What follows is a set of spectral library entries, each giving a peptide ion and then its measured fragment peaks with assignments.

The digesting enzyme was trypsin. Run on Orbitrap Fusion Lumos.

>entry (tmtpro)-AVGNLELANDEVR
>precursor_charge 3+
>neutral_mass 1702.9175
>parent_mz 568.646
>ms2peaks
226.814 154
226.830 161
229.167 31
230.170 186
232.176 39
233.179 49
240.134 42
243.134 45
274.187 113 (y2)
304.211 22
305.214 324 (tag ion)
323.224 23
348.255 31 (a1)
359.119 23 (internal NDE)
376.252 177 (b1)
376.287 45
380.238 49
388.289 59
390.303 199
403.228 117 (y3)
403.280 67
404.282 116
418.298 626
451.319 548
468.278 44
475.319 473 (b2)
502.349 68
503.349 78
532.340 158 (b3)
536.814 61
548.371 60
564.404 66
574.387 63
632.299 231 (y5)
634.436 55
635.440 88
646.384 805 (b4)
657.460 80
661.456 345
685.457 194
703.335 371 (y6)
703.463 35
718.477 1000
734.509 85
741.411 36
759.467 147 (b5)
771.925 47
816.418 375 (y7)
831.562 170
866.468 24
871.482 48 (b6-NH3)
888.509 152 (b6)
945.462 156 (y8)
974.634 632
976.634 696
977.640 756
980.651 703
1007.650 25
1009.640 27
1371.750 25
1600.121 23
Reliability: 99%

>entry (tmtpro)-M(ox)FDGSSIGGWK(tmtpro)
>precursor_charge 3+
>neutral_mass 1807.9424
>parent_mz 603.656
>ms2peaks
120.081 105 (Imm-F)
159.091 267 (Imm-W)
201.123 32 (internal SI)
216.112 59 (internal GW-CO)
224.138 21
226.629 18
226.822 263
230.170 82
244.108 36 (internal GW)
254.166 37
263.102 31 (internal FD)
286.167 26
305.214 123 (tag ion)
310.689 182 (y2-NH3++)
320.123 83 (internal FDG)
357.676 119
377.181 52
386.187 125
388.252 73
406.701 34
411.692 57
420.697 36
451.319 1000 (y1)
452.250 425 (b1)
455.209 41
476.279 39 (y6++)
497.753 39
506.326 21
522.279 15
599.319 99 (b2)
605.319 31
637.330 34
637.397 209 (y2)
638.331 37
639.327 39
650.347 136 (b3-CH4SO)
694.420 268 (y3)
707.370 65 (b4-CH4SO)
714.343 154 (b3)
751.441 647 (y4)
766.405 54
771.365 214 (b4)
794.398 75 (b5-CH4SO)
807.380 270
840.387 88 (b5-H2O)
853.438 54
858.395 107 (b5)
863.419 124
881.427 102 (b6-CH4SO)
906.447 39
909.408 50
917.437 46 (a6)
927.418 342 (b6-H2O)
945.428 276 (b6)
946.319 23
994.519 27 (b7-CH4SO)
1031.530 22
1051.545 24
1052.545 27
1108.556 29 (b9-CH4SO)
1115.544 31
1155.953 14
1172.555 34 (b9)
1727.307 14
Reliability: 99%

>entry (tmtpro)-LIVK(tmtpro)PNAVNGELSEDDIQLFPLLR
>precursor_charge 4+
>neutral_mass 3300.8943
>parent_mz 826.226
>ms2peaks
175.118 103 (y1)
201.123 41 (internal LS)
212.103 31 (internal PN)
214.154 30 (internal IQ-CO)
217.081 48 (internal SE)
226.813 116
226.829 130
242.149 58 (internal IQ)
283.138 63 (internal PNA)
288.202 41 (y2)
302.098 76
305.214 34 (tag ion)
332.108 30 (internal SED)
382.207 41 (internal PNAV)
390.302 31 (a1)
401.286 39 (y3)
415.181 52
418.297 138 (b1)
434.773 50
447.134 86 (internal SEDD)
448.966 50
481.311 71 (y4-NH3)
498.338 655 (y4)
517.881 33
531.380 225 (b2)
531.879 1000 (b4++)
560.217 45
630.449 134 (b3)
637.427 180 (b6++)
645.405 595 (y5)
658.949 94
672.945 494 (b7++)
708.482 59
708.980 64
722.479 657 (b8++)
758.490 468 (y6)
779.991 279
783.780 50
805.109 82
808.504 99
859.028 83
869.523 72 (y7-NH3)
873.024 393
886.547 448 (y7)
902.617 37
915.572 33
929.563 197
964.077 43 (b13-NH3++)
973.084 50
999.630 85 (y8)
1038.105 33
1062.753 111 (b4)
1095.114 76
1114.657 63 (y9)
1143.623 58 (b16-NH3++)
1152.630 393
1209.173 36
1229.680 92 (y10)
1242.512 47
1358.730 51 (y11)
1443.959 30 (b8)
1445.763 54 (y12)
1446.765 54 (y12 isotope)
2981.902 66
Reliability: 90%